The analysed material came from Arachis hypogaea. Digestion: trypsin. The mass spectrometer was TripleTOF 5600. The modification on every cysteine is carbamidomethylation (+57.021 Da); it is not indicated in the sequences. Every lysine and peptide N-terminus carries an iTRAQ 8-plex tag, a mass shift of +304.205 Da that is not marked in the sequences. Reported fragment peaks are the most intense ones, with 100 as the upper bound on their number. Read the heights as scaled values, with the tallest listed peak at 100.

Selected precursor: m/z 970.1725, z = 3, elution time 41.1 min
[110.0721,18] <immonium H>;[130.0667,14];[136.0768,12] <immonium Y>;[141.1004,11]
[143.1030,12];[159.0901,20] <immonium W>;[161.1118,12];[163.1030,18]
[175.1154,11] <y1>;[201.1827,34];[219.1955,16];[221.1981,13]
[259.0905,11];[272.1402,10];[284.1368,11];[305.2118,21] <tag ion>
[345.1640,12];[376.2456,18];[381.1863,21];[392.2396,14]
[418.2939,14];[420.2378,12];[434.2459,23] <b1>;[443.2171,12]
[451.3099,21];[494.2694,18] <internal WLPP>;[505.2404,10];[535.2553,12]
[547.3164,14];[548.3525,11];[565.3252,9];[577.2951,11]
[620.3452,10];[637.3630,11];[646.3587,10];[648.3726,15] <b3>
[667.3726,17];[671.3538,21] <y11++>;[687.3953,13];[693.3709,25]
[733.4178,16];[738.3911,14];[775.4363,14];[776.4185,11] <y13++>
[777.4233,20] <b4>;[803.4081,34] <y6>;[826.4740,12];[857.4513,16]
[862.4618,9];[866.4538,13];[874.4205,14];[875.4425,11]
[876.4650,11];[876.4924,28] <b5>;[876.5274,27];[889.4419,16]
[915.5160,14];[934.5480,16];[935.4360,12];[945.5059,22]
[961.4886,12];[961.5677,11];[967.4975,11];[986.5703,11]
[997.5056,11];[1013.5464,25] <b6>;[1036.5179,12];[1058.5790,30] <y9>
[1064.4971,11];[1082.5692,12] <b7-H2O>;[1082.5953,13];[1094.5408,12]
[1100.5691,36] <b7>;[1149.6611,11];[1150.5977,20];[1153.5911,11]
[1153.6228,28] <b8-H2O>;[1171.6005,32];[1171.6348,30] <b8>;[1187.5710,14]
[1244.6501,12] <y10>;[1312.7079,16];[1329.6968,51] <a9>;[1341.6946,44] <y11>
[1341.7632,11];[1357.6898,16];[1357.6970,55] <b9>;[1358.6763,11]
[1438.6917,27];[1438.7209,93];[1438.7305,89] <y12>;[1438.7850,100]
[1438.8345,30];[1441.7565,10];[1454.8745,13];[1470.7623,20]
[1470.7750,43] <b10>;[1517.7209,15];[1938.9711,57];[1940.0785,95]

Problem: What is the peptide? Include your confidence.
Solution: ELTEVHSAWLPPWLAAHYVQTR, 98%

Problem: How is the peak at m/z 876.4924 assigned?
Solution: That's b5 at m/z 876.4924, in other words the first 5 residues (ELTEV), charge 1+.

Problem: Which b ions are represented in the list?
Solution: b1, b3, b4, b5, b6, b7, b8, b9 and b10.